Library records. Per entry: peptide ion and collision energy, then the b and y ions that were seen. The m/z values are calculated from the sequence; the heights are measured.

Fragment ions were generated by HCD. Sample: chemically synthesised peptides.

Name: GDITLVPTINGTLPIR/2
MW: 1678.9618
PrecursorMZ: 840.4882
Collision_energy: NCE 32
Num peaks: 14
286.140 3 b3
385.256 3 y3
387.187 9 b4
500.271 7 b5
541.322 5 y10²⁺
599.340 3 b6
656.409 2 y6
770.452 4 y7
883.536 2 y8
984.584 2 y9
1081.636 100 y10
1180.705 14 y11
1293.789 3 y12
1394.837 1 y13

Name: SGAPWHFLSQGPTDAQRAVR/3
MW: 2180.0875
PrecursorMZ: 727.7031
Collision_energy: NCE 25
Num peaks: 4
699.876 100 y13²⁺
773.410 100 y14²⁺
841.940 100 y15²⁺
983.506 50 y17²⁺

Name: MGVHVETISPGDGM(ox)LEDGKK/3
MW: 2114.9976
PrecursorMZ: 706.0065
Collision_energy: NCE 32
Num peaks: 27
147.113 18 y1
189.069 4 b2
332.229 23 y3
377.681 5 b7²⁺
425.197 18 b4
447.256 9 y4
477.739 11 b9²⁺
504.737 4 y9²⁺
524.265 28 b5
526.266 5 b10²⁺
533.248 5 y10²⁺
576.299 15 y5
581.774 100 y11²⁺
625.290 22 y12²⁺
653.308 26 b6
689.383 17 y6
754.355 55 b7
836.418 7 y7
846.411 3 y16²⁺
867.439 28 b8
893.440 19 y8
954.471 44 b9
1008.467 12 y9
1065.488 21 y10
1162.541 39 y11
1249.573 8 y12
1280.594 3 b13

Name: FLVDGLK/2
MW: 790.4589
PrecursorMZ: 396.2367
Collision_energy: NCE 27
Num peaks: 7
147.113 7 y1
260.197 3 y2
261.160 21 b2
317.218 17 y3
432.245 39 y4
531.314 100 y5
644.398 30 y6